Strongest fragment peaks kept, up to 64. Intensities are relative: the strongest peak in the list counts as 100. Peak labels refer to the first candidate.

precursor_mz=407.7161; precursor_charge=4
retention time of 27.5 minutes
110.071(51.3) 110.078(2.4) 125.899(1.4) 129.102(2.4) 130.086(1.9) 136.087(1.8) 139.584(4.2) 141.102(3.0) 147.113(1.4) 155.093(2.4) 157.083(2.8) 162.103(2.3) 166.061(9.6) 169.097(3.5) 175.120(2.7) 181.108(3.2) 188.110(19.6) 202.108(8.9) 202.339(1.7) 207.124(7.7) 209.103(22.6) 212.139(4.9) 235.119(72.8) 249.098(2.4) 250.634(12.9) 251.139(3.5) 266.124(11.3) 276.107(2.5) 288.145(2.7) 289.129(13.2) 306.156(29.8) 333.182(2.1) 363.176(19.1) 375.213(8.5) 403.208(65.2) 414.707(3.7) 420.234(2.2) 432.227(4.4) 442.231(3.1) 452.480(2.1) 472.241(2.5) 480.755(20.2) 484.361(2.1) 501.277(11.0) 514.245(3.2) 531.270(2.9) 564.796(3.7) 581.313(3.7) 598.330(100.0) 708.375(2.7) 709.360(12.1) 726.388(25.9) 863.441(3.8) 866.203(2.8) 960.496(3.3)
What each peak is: 110.071 is imm(H); 141.102 is internal-AP-CO; 169.097 is internal-AP; 175.120 is y1+; 181.108 is a2+; 202.108 is b4++; 207.124 is internal-PH-CO; 209.103 is b2+; 235.119 is internal-PH; 250.634 is b5++; 251.139 is y5++; 266.124 is internal-HQ; 288.145 is b3-H2O+; 306.156 is b3+; 363.176 is internal-PHQ; 375.213 is a4+; 403.208 is b4+; 432.227 is y8++; 472.241 is y9-NH3++; 480.755 is y9++; 501.277 is y5+; 531.270 is internal-PAPHQ; 564.796 is y11++; 598.330 is y6+; 708.375 is y7-H2O+; 709.360 is y7-NH3+; 726.388 is y7+; 863.441 is y8+; 960.496 is y9+
What it could be:
1. HAPPPPAPHQPPAASR (confidence 99%)
Modified residues: none
Precursor error: -1.6 ppm
Matched intensity: 84%
Protein's organism: Homo sapiens
Observed mass: 1626.835 Da
Order not shown by the fragments: H1-A2, P6-A7, P12-S15

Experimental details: Source organism: Homo sapiens. Fragmented using HCD.